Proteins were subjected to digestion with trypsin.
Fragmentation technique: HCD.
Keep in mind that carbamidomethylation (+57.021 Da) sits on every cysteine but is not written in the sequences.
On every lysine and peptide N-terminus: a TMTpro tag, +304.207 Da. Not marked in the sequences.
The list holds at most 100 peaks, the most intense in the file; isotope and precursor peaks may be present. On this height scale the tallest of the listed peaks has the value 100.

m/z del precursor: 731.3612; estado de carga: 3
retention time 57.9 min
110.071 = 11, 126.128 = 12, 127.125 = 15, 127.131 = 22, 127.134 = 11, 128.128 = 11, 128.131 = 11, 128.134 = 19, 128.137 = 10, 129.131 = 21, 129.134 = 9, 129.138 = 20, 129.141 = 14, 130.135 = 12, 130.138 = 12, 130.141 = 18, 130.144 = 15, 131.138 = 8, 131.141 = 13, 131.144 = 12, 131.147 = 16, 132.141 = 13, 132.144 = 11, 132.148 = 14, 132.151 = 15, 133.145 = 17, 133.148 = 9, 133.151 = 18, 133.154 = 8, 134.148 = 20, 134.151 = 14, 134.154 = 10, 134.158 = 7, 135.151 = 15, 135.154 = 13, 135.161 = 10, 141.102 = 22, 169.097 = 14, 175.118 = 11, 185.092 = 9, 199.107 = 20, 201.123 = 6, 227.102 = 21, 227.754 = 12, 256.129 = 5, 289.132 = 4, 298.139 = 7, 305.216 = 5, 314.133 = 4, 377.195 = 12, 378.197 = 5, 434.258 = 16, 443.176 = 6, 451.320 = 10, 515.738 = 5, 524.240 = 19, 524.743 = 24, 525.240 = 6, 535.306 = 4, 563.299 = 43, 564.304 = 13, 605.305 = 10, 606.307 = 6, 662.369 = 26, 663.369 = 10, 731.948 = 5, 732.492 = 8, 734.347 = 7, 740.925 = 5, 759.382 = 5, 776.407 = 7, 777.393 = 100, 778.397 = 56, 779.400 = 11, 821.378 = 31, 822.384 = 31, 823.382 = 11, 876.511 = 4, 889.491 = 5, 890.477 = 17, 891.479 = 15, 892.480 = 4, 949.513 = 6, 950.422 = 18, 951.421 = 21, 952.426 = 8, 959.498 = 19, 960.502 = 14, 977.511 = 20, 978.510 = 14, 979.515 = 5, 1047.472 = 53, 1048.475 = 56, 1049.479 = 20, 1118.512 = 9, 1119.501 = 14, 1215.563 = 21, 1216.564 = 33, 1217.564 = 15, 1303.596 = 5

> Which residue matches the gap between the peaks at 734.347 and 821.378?
The gap is 87.031, which matches serine (S), residue mass 87.032.

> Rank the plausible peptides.
EEVDLSPAPESEVEAMR (99%)

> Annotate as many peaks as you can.
- 175.12: y1 +R
- 377.20: y3 +AM
- 605.31: y5 +VE
- 734.35: y6 +E
- 821.38: y7 +S
- 950.42: y8 +E
- 1047.47: y9 +P
- 524.24: y9++
- 1118.51: y10 +A
- 1215.56: y11 +P
- 434.26: b1 +E
- 563.30: b2 +E
- 662.37: b3 +V
- 777.39: b4 +D
- 890.48: b5 +L
- 977.51: b6 +S
- 289.13: y2-NH3
- 759.38: b4-H2O
- 959.50: b6-H2O
- 535.31: a2
- 949.51: a6
- 141.10: int PA-CO
- 169.10: int PA
- 185.09: int SP
- 199.11: int PE-CO
- 201.12: int LS
- 227.10: int PE
- 256.13: int SPA
- 298.14: int APE
- 314.13: int PES
- 443.18: int PESE
- 305.22: intact tag
- 126.13: reporter
- 127.13: reporter
- 127.13: reporter
- 127.13: reporter
- 128.13: reporter
- 128.13: reporter
- 128.13: reporter
- 128.14: reporter
- 129.13: reporter
- 129.13: reporter
- 129.14: reporter
- 129.14: reporter
- 130.14: reporter
- 130.14: reporter
- 130.14: reporter
- 130.14: reporter
- 131.14: reporter
- 131.14: reporter
- 131.14: reporter
- 131.15: reporter
- 132.14: reporter
- 132.14: reporter
- 132.15: reporter
- 132.15: reporter
- 133.15: reporter
- 133.15: reporter
- 133.15: reporter
- 133.15: reporter
- 134.15: reporter
- 134.15: reporter
- 134.15: reporter
- 134.16: reporter
- 135.15: reporter
- 135.15: reporter
- 135.16: reporter
- 378.20: y3 M+1
- 524.74: y9++ M+1
- 525.24: y9++ M+2
- 564.30: b2 M+1
- 606.31: y5 M+1
- 663.37: b3 M+1
- 778.40: b4 M+1
- 779.40: b4 M+2
- 822.38: y7 M+1
- 823.38: y7 M+2
- 891.48: b5 M+1
- 892.48: b5 M+2
- 951.42: y8 M+1
- 952.43: y8 M+2
- 960.50: b6-H2O M+1
- 978.51: b6 M+1
- 979.52: b6 M+2
- 1048.48: y9 M+1
- 1049.48: y9 M+2